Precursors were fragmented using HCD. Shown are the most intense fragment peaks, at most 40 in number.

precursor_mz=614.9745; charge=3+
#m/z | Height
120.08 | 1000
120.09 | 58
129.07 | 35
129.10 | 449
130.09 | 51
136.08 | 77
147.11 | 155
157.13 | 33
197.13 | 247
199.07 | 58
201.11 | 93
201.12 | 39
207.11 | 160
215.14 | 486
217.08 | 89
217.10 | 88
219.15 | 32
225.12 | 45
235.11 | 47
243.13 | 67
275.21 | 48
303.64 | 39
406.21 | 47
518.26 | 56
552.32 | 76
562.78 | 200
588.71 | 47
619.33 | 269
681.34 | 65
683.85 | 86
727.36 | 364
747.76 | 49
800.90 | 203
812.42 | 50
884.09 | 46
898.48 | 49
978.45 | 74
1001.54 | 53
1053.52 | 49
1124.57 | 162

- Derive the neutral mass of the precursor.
  1841.902 Da [(m/z − 1.00728) × 3].

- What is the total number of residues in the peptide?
  15 residues.

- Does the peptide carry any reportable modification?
  No modifications to list.

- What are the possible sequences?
  ELFSELAEDKENYKK (confidence 99%)

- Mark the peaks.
  147.11 y1 | 275.21 y2 | 552.32 y4 | 1053.52 y8 | 1124.57 y9 | 562.78 y9 2+ | 619.33 y10 2+ | 683.85 y11 2+ | 727.36 y12 2+ | 800.90 y13 2+ | 243.13 b2 | 129.10 y1-H2O | 130.09 y1-NH3 | 518.26 y8-H2O 2+ | 225.12 b2-H2O | 215.14 a2 | 199.07 internal SE-H2O | 207.11 internal FS-CO | 217.08 internal SE | 217.10 internal FS-H2O | 235.11 internal FS | 406.21 internal NYK | 120.08 imm F | 136.08 imm Y